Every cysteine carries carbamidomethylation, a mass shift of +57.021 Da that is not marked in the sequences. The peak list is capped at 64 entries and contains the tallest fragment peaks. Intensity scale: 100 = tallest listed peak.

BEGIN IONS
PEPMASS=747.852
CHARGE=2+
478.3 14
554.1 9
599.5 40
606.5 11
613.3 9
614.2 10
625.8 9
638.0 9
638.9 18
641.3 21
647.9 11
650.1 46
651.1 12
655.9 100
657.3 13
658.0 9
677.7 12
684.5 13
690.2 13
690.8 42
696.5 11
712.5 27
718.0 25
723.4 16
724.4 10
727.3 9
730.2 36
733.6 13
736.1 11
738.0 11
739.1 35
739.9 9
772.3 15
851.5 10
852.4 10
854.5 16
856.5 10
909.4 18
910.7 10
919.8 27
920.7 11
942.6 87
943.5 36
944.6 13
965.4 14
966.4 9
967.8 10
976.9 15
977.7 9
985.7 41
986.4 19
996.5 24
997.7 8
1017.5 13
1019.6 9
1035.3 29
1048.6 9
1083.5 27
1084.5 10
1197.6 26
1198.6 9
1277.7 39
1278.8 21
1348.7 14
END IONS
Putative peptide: ALLNSSHMYMEAK, 99%
PTMs: none; Calculated mass: 1493.7007 Da; Matched intensity: 40%; Backbone bonds with an ion: 11 of 12; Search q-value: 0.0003; From protein: Dihydrolipoyl dehydrogenase (CHLRE_18g749847v5, A8J1T4); Position in protein: 86-98; Taxon: Chlamydomonas reinhardtii
Peak identities: 478.3 (y4) | 599.5 (y10²⁺) | 641.3 (y5) | 655.9 (y11²⁺) | 712.5 (y12²⁺) | 723.4 (b7) | 739.1 (precursor-H2O²⁺) | 772.3 (y6) | 854.5 (b8) | 909.4 (y7) | 996.5 (y8) | 997.7 (y8 13C) | 1017.5 (b9) | 1083.5 (y9) | 1084.5 (y9 13C) | 1197.6 (y10) | 1198.6 (y10 13C) | 1277.7 (b11) | 1278.8 (b11 13C) | 1348.7 (b12)

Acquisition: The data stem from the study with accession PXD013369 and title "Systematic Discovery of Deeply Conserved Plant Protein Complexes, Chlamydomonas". organism=Chlamydomonas reinhardtii. Sample conditions: run type: fraction series; strain: UTEX 2337 (cell wall-less); material: whole cells; extract: nuclear extract (CelLytic PN kit); method: size exclusion fractionation (BioSep-SEC-s4000), Orbitrap Fusion; fraction: 34. Protease used: trypsin. MS2 resolution: low (0.5 m/z tolerance).